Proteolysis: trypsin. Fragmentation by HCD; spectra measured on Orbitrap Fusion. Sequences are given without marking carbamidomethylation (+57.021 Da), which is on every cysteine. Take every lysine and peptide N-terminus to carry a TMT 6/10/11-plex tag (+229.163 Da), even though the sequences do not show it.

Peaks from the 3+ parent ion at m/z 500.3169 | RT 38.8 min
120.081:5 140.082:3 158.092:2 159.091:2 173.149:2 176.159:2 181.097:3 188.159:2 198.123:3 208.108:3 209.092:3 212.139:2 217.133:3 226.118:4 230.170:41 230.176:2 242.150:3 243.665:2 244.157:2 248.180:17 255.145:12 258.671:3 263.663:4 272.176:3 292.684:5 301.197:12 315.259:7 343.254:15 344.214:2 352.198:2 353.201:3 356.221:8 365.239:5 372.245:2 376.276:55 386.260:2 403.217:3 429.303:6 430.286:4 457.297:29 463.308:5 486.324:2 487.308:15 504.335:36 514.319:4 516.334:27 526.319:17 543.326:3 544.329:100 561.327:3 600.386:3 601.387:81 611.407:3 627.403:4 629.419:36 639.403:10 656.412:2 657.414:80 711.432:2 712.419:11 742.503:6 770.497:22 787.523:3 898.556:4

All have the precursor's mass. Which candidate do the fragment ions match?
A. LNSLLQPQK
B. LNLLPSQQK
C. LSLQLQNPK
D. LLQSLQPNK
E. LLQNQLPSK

A, namely LNSLLQPQK. Matched b and y ions stand at 10 for A, 4 for B, 3 for C, 2 for D and 3 for E.

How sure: 0.99
What each peak is: b3+ at 544.329; y3+ at 601.387; b4+ at 657.414; y1+ at 376.276; whole tag at 230.170; a4+ at 629.419; y2+ at 504.335; b2+ at 457.297; a3+ at 516.334; b5+ at 770.497; b3-H2O+ at 526.319; b1+ at 343.254; y2-NH3+ at 487.308; y3++ at 301.197; y4-NH3+ at 712.419; b4-H2O+ at 639.403; a1+ at 315.259; a2+ at 429.303; a5+ at 742.503; y3-NH3++ at 292.684; b6+ at 898.556; int QP at 226.118; int LQ at 242.150; int QP-CO at 198.123; y4-H2O+ at 711.432; y2-H2O+ at 486.324; y2-NH3++ at 244.157